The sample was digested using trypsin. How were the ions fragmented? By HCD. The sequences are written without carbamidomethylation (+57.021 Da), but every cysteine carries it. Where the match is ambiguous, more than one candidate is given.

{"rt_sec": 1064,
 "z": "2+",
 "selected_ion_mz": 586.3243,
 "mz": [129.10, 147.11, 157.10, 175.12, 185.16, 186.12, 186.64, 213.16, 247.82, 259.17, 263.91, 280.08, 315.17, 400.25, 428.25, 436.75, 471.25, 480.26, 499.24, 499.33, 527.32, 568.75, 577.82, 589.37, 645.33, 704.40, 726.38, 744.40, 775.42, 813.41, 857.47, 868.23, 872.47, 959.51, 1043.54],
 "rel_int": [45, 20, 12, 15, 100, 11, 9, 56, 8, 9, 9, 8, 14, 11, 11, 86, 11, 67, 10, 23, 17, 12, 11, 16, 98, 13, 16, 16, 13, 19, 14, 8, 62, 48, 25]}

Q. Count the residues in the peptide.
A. The peptide is 11 residues long.

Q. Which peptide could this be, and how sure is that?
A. KGELVPGTTNR, 99%

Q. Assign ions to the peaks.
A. 645.33: y6 | 1043.54: y10 | 499.33: a5 | 527.32: b5 | 744.40: y7 | 726.38: y7-H2O | 175.12: y1 | 315.17: b3 | 857.47: y8 | 428.25: b4 | 186.12: b2 | 400.25: a4 | 577.82: p-NH3(2+)

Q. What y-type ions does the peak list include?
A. y1, y6, y7, y8 and y10.

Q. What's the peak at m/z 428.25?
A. At m/z 428.25: b4, corresponding to the first 4 residues (KGEL), charge 1+.

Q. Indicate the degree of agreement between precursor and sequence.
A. The m/z should be 586.3251 in theory, so the error is -1.4 ppm.